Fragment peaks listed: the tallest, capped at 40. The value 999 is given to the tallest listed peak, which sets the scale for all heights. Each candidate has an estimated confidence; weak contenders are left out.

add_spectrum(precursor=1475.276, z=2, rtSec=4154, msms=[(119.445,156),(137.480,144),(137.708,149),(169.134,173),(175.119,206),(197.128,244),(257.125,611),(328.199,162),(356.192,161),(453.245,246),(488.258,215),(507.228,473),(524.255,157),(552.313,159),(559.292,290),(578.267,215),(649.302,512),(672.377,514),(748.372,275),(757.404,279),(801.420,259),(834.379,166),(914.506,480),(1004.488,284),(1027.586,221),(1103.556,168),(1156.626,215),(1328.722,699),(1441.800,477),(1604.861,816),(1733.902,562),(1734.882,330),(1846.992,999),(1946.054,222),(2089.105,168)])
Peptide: VGAGAPVYM(ox)AAVLEYLTAEILELAGNAAR
Confidence: confident, 99%
Elemental formula: C132H213N33O41S | Monoisotopic mass: 2948.5317 Da | Share of listed intensity explained: 84% | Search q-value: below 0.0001 | Observed mass: 2948.537 Da
Matched peaks: 169.134 = internal PV-CO, 175.119 = y1, 197.128 = internal PV, 257.125 = internal NAA, 328.199 = a5, 356.192 = b5, 453.245 = b6, 488.258 = y5, 507.228 = internal PVYM(ox), 552.313 = b7, 559.292 = y6, 578.267 = internal PVYM(ox)A, 649.302 = internal PVYM(ox)AA, 672.377 = y7, 801.420 = y8, 914.506 = y9, 1004.488 = b11, 1027.586 = y10, 1103.556 = b12, 1156.626 = y11, 1328.722 = y13, 1441.800 = y14, 1604.861 = y15, 1733.902 = y16, 1846.992 = y17, 1946.054 = y18

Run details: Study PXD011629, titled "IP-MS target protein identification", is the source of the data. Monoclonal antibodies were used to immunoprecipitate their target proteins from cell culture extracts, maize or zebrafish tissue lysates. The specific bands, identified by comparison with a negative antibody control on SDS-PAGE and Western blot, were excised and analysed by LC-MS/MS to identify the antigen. Experimental condition: material: SDS-PAGE gel band of immunoprecipitate; treatment: immunoprecipitation with monoclonal antibody; extract: antibody pull-down, in-gel digest. Digested with trypsin. The experiment used HCD for fragmentation.